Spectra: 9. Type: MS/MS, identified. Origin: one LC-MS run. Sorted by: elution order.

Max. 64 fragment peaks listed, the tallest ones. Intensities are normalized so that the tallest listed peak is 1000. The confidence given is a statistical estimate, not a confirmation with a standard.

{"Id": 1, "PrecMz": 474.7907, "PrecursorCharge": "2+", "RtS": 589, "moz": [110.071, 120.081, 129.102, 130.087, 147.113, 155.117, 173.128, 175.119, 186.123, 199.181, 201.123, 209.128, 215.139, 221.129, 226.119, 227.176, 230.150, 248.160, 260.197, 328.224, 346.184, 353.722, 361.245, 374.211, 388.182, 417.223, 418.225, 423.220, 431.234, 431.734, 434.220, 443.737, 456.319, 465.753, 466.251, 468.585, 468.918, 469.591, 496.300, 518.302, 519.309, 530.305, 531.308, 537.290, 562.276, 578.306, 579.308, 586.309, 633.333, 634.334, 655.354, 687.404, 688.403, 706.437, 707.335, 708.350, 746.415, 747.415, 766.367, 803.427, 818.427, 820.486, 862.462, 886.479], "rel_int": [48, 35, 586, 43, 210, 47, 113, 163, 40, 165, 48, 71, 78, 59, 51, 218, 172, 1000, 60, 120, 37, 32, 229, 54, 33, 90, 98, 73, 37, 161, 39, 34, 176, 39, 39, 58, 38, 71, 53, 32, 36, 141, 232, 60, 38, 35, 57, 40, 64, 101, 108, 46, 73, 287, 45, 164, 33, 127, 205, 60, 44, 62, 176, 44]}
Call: KNPLHALR (confidence 90%)
Annotated peaks: imm(H) at 110.071, y1 at 175.119, b2-17 at 226.119, y6^2 at 353.722, y4 at 496.300, y6 at 706.437, y7 at 820.486

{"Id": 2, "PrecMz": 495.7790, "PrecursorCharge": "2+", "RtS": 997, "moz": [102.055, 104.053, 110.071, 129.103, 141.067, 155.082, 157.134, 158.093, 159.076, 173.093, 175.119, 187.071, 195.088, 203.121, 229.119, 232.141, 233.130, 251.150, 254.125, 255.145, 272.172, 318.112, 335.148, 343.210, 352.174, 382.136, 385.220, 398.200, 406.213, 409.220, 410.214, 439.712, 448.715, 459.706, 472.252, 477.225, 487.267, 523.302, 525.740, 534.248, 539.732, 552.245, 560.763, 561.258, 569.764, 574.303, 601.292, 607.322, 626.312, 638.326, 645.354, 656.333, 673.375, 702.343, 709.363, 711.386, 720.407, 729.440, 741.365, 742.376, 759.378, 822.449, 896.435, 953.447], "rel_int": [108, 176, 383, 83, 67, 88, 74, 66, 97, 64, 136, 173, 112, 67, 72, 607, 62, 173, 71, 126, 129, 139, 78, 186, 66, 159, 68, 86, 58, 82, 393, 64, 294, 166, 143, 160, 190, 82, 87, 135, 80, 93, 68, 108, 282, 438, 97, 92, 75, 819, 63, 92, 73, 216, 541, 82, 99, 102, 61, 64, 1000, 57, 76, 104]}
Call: NRIIFDGR (confidence 90%)
Annotated peaks: y1-17 at 158.093, y1 at 175.119, y2 at 232.141, b2-17 at 254.125, p-17^2 at 487.267, y5 at 607.322, y6 at 720.407, b6-17 at 742.376
Likely interfering peptide: EAARLDALANGHGTEEAPR, 4+, precursor 495.25. Ions: y2 at 272.172, y3 at 343.210, y4 at 472.252, y5 at 601.292, b6 at 656.333, y6 at 702.343, y9 at 953.447

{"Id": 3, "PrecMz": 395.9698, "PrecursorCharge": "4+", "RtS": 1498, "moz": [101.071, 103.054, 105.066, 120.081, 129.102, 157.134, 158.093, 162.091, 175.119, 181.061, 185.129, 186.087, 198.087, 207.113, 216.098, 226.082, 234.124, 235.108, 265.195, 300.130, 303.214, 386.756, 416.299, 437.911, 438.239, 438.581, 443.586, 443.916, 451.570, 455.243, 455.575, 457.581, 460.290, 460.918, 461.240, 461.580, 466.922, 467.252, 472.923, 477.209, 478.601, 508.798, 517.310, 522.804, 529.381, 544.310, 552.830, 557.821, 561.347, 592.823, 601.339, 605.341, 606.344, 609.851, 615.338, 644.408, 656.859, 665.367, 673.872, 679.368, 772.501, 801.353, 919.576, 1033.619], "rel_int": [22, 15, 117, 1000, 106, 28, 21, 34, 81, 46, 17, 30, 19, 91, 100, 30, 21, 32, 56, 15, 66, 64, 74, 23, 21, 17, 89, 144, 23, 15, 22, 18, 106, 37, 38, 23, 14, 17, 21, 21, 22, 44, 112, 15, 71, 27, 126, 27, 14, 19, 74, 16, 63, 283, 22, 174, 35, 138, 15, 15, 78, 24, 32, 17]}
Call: FSQNANFKDLLKR (confidence 99%)
Annotated peaks: imm(Q) at 101.071, imm(F) at 120.081, y1-17 at 158.093, y1 at 175.119, internal NA at 186.087, internal SQ-18 at 198.087, a2 at 207.113, internal SQ at 216.098, b2 at 235.108, y4^2 at 265.195, internal NAN at 300.130, y2 at 303.214, y6^2 at 386.756, y3 at 416.299, y7^2 at 460.290, b4 at 477.209, y12^3 at 478.601, y8-17^2 at 508.798, y8^2 at 517.310, y4 at 529.381, y9-17^2 at 544.310, y9^2 at 552.830, y10-17^2 at 601.339, y10^2 at 609.851, y5 at 644.408, y11-17^2 at 665.367, y6 at 772.501, y7 at 919.576, y8 at 1033.619

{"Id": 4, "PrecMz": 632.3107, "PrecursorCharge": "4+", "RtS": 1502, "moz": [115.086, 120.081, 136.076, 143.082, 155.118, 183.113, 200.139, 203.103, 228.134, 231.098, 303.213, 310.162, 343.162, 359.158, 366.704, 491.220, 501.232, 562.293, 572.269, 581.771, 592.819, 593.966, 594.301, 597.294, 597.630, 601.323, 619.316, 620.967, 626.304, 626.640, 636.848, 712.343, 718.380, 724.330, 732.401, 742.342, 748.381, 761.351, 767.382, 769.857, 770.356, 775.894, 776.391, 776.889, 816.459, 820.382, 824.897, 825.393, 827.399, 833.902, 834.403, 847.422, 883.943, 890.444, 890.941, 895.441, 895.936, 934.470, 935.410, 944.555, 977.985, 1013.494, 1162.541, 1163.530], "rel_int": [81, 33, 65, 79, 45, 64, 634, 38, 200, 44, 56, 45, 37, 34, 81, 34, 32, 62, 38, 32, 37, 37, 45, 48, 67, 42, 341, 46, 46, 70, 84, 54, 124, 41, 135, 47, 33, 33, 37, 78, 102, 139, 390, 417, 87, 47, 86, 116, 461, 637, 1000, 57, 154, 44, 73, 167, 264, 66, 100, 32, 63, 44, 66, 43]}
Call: AATEQASTICDYAQEKGEVIRDK (confidence 99%)
Annotated peaks: a2 at 115.086, imm(Y) at 136.076, b2 at 143.082, internal TEQ at 359.158, b5 at 501.232, b6 at 572.269, y10-17^2 at 592.819, y11^2 at 636.848, y12^2 at 718.380, b8-18 at 742.342, y13-17^2 at 767.382, y13^2 at 775.894, y7 at 816.459, y14^2 at 827.399, y15^2 at 883.943, y16^2 at 934.470, y8 at 944.555, y17^2 at 977.985, y18^2 at 1013.494

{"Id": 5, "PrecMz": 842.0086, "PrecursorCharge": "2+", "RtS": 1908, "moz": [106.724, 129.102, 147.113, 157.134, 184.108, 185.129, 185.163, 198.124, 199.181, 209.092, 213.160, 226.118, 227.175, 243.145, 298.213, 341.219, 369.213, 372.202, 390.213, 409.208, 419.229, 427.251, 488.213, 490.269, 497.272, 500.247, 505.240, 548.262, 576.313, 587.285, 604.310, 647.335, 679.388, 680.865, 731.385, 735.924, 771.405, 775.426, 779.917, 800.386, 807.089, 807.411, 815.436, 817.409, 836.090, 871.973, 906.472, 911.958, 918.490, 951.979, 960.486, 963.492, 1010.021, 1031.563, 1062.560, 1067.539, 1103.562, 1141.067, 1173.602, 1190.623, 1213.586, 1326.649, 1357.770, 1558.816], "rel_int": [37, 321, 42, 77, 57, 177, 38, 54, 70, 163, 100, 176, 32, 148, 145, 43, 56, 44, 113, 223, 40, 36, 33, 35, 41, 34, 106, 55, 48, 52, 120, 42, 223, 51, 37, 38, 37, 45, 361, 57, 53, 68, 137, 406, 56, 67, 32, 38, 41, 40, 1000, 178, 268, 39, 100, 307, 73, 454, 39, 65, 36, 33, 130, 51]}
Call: VLIPTKLSDVAANTLK (confidence 90%)
Annotated peaks: y1-18 at 129.102, y1 at 147.113, a2 at 185.163, b2 at 213.160, y13^2 at 679.388, y14^2 at 735.924, y9 at 918.490, y10 at 1031.563, y13 at 1357.770
Likely interfering peptide: IALIEYKDGEKSYILAPTGLQVGMKVESGQK, 4+, precursor 842.21. Ions: b2 at 185.129, b3 at 298.213, y6 at 647.335, y7 at 775.426, y8 at 906.472, y9 at 963.492, y10 at 1062.560, y11 at 1190.623, y15 at 1558.816

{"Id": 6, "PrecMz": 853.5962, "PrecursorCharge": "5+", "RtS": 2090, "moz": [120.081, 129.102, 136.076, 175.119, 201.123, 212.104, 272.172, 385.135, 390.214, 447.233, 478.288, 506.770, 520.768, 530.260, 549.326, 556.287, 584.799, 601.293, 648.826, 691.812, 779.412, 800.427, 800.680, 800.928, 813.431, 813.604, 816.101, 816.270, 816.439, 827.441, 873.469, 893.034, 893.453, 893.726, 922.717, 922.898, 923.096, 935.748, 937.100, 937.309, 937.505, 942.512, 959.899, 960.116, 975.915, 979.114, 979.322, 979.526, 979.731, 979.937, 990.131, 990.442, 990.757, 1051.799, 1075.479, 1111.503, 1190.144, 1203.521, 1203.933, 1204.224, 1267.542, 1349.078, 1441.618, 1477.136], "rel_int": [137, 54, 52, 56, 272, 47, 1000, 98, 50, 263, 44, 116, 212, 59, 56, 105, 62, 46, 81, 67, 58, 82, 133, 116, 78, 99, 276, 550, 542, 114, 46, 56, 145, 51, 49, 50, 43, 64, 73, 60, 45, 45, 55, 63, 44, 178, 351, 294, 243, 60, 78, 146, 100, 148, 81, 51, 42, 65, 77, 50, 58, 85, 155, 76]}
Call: ARHLATENFAGQYQSGFRGQGLDFDDFREYMPGDDPR (confidence 90%)
Annotated peaks: imm(F) at 120.081, imm(Y) at 136.076, y1 at 175.119, y2 at 272.172, internal PGDD at 385.135, b7^2 at 390.214, b8^2 at 447.233, b4 at 478.288, b9^2 at 520.768, b5 at 549.326, b10^2 at 556.287, b11^2 at 584.799, b12^2 at 648.826, y11^2 at 691.812, b7 at 779.412, b8 at 893.453, b25^3 at 923.096, y24^3 at 935.748, y27^3 at 1051.799, y28^3 at 1075.479

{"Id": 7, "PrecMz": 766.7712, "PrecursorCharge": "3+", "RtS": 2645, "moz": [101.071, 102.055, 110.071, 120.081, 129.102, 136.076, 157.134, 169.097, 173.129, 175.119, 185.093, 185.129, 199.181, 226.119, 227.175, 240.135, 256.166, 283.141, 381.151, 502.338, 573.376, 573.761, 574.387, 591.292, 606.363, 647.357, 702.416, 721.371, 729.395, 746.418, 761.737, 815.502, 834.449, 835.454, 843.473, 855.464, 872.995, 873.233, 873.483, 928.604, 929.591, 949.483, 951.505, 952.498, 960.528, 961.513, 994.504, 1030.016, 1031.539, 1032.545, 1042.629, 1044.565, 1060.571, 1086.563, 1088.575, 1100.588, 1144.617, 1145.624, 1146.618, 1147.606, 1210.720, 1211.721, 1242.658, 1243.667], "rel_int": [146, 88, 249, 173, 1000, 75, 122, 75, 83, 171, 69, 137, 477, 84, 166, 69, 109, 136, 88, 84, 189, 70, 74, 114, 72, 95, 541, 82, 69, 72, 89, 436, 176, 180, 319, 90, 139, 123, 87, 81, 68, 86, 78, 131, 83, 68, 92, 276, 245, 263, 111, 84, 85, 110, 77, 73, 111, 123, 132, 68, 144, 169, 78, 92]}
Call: SLKVGITAGASCPANLIEATILR (confidence 90%)
Annotated peaks: imm(E) at 102.055, a2 at 173.129, y1 at 175.119, y4 at 502.338, y5 at 573.376, y6 at 702.416, y7 at 815.502, y9 at 1042.629, b12 at 1088.575, y11 at 1210.720, y11 M+1 at 1211.721

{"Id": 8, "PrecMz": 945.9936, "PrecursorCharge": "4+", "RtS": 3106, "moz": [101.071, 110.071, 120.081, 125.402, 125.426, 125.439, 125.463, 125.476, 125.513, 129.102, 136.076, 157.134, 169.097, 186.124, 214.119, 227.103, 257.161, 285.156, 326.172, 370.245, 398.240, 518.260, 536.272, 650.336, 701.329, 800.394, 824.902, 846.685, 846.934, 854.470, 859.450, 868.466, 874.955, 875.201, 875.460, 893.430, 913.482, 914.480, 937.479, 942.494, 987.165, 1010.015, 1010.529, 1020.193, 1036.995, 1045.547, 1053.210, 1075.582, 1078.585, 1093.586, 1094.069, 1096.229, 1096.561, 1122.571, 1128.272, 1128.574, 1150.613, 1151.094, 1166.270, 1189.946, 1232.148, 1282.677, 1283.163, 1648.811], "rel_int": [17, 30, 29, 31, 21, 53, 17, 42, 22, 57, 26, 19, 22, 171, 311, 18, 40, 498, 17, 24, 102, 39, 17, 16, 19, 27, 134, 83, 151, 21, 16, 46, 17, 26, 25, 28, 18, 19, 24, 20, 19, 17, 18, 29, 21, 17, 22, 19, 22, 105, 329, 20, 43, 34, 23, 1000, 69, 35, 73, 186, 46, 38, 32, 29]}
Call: NVAIPEVVADYIGRLVNATHPGESEASGGVKYGASPR (confidence 90%)
Annotated peaks: imm(H) at 110.071, imm(Y) at 136.076, a2 at 186.124, b2 at 214.119, internal PE at 227.103, a3 at 257.161, b3 at 285.156, internal PEV at 326.172, a4 at 370.245, b4 at 398.240, y6 at 650.336, y17^2 at 824.902, y34^4 at 874.955, y34^4 M+1 at 875.201, y34^4 M+2 at 875.460, y18^2 at 893.430, y29^3 at 987.165, y30^3 at 1020.193, y31^3 at 1053.210, y11 at 1078.585, y32^3 at 1096.229, y32^3 M+1 at 1096.561, y33^3 at 1128.574, y34^3 at 1166.270, y35^3 at 1189.946, y17 at 1648.811

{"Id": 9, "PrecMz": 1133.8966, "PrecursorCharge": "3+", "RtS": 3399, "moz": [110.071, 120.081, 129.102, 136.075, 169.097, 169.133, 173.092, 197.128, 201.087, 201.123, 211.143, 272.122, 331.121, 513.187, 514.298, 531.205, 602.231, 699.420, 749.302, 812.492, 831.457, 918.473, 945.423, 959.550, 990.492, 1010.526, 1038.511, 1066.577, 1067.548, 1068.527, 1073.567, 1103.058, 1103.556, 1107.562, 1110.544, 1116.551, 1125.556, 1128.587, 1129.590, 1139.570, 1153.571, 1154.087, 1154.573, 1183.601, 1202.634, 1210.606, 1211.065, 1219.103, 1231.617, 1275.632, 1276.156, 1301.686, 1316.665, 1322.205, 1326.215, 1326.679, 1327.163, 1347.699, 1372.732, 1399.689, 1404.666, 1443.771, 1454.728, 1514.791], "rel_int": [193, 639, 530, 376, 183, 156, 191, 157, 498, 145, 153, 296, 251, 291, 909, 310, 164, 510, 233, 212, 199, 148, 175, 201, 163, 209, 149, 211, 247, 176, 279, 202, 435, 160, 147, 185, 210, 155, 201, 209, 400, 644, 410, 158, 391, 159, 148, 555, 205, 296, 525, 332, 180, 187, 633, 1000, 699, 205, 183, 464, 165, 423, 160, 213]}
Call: AEASGDAFTIMTADELDFAAAVENFIGKPIER (confidence 90%)
Annotated peaks: imm(F) at 120.081, a2 at 173.092, b2 at 201.087, internal PI at 211.143, b3 at 272.122, internal ASGD at 331.121, b6-18 at 513.187, y4 at 514.298, b6 at 531.205, b7 at 602.231, y6 at 699.420, b8 at 749.302, y7 at 812.492, y15^2 at 831.457, b10-18 at 945.423, y8 at 959.550, y19^2 at 1067.548, y20^2 at 1103.058, y20^2 M+1 at 1103.556, y21^2 at 1153.571, y10 at 1202.634, y22-17^2 at 1210.606, y22^2 at 1219.103, y23^2 at 1275.632, y11 at 1301.686, y12 at 1372.732, y25^2 at 1399.689, y13 at 1443.771, y14 at 1514.791

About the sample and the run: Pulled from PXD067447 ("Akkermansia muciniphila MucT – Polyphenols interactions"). The specimen is from Akkermansia muciniphila ATCC BAA-835. Conditions of this sample: strain: MucT (ATCC BAA-835); material: cells; medium: basal medium; treatment: vehicle control; time: 12 h. The protease used was trypsin. Acquired on Orbitrap Exploris 480 with HCD.